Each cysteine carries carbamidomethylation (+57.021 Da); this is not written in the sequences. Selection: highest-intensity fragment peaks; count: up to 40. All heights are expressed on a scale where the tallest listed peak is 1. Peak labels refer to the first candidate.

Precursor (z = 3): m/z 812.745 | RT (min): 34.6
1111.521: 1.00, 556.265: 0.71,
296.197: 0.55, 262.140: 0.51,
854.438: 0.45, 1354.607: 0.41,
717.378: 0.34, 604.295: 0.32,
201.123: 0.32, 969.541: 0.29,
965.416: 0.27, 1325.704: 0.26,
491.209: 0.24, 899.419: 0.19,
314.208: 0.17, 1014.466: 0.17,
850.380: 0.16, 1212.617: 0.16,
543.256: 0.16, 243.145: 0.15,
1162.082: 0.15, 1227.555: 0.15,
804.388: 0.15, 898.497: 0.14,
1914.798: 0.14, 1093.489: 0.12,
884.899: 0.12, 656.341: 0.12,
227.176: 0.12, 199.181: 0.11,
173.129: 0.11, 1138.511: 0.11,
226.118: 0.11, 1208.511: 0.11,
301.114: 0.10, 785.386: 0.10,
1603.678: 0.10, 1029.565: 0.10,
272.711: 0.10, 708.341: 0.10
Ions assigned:
- 262.140: y2 +DK
- 491.209: y4 +ND
- 604.295: y5 +I
- 717.378: y6 +L
- 854.438: y7 +H
- 1014.466: y8 +C
- 1111.521: y9 +P
- 556.265: y9++
- 1354.607: y12 +GAD
- 708.341: y19+++
- 1162.082: y21++ +SL
- 201.123: b2 +IS
- 314.208: b3 +L
- 898.497: b8
- 969.541: b9 +A
- 1325.704: b13
- 296.197: b3-H2O
- 173.129: a2
- 199.181: internal LL-CO
- 227.176: internal LL
- 243.145: internal NK
- 301.114: internal NDA
ID: ISLLNKNDALGADPCHLINDDK, firm, 99%
PTMs: only the fixed ones
Molecular formula: C103H170N30O36S
Calculated monoisotopic mass: 2435.2115 Da
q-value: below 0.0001
Source protein: 6-phosphogluconolactonase (Fjoh_2451, A5FH49)
Protein's organism: Flavobacterium johnsoniae

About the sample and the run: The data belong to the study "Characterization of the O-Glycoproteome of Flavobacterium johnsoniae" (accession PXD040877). Organism: Flavobacterium johnsoniae UW101. Recorded for this sample: strain: UW101; extract: SDS-PAGE gel bands, trypsin digest. The peptides come from proteins digested with trypsin. The experiment used Orbitrap Fusion Lumos as its mass spectrometer.